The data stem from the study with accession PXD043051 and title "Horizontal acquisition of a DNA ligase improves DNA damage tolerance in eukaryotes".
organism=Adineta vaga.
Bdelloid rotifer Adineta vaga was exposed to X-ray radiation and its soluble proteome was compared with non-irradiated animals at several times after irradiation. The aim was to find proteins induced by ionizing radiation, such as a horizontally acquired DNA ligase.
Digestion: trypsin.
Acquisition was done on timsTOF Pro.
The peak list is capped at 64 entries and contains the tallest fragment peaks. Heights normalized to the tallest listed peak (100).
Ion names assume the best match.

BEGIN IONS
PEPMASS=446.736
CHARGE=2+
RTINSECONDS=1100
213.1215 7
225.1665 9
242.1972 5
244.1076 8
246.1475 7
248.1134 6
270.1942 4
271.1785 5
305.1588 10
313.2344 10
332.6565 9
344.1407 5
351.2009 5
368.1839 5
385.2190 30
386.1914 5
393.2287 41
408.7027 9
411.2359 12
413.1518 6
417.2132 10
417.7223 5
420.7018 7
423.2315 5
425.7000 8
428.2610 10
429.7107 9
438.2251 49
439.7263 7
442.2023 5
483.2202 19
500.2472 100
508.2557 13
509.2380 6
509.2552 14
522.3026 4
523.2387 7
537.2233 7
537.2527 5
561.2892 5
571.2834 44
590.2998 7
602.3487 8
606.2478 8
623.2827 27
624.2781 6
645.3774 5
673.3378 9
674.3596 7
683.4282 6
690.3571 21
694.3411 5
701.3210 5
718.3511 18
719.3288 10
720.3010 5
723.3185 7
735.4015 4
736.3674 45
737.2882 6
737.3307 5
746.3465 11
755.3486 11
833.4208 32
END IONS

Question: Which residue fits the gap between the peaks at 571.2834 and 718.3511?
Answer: The spacing comes out at 147.0677. That corresponds to phenylalanine (F), residue mass 147.0684.

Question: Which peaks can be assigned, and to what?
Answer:
500.2472	b4
438.2251	precursor-NH3²⁺
736.3674	y6
571.2834	b5
393.2287	y3
385.2190	b3
623.2827	y5
690.3571	a6
483.2202	b4-NH3
718.3511	b6
508.2557	y4
719.3288	y6-NH3
305.1588	y2-NH3
606.2478	y5-NH3
242.1972	a2
701.3210	b6-NH3
270.1942	b2

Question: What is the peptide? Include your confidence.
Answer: RLDDAFR, probability 99%

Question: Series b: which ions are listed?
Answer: b2, b3, b4, b5 and b6.

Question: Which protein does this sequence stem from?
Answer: YTH domain-containing protein (EDS130_LOCUS14859, A0A814GT20, Adineta ricciae), residues 511 to 517 (shared; other genes: 1).